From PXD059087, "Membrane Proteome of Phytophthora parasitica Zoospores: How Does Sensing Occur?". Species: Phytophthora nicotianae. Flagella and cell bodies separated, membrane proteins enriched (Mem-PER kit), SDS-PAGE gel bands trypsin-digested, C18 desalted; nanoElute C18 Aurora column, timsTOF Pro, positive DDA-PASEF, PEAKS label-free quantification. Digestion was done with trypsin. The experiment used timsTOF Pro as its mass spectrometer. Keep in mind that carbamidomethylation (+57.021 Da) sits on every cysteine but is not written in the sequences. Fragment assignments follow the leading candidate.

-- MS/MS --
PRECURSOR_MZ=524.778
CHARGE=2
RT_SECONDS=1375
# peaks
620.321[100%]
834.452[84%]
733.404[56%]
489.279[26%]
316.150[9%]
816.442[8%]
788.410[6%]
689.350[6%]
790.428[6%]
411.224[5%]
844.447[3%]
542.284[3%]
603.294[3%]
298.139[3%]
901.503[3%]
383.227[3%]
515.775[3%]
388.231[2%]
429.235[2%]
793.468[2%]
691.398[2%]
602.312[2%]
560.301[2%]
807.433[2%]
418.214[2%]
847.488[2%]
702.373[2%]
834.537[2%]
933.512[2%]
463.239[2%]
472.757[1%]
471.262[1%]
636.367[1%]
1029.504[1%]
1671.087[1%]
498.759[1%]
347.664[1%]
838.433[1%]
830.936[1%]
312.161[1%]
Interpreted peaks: 388.23: y3; 489.28: y4; 620.32: y5; 733.40: y6; 834.45: y7; 933.51: y8; 316.15: b3; 429.24: b4; 602.31: y5-H2O; 603.29: y5-NH3; 816.44: y7-H2O; 298.14: b3-H2O; 411.22: b4-H2O; 515.78: parent-H2O²⁺
Call: DVTLMTNVR - 99%
Modified residues: none
Formula: C43H77N13O15S
Calculated mass: 1047.5383 Da
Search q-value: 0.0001
Order taken from the database: N7-R9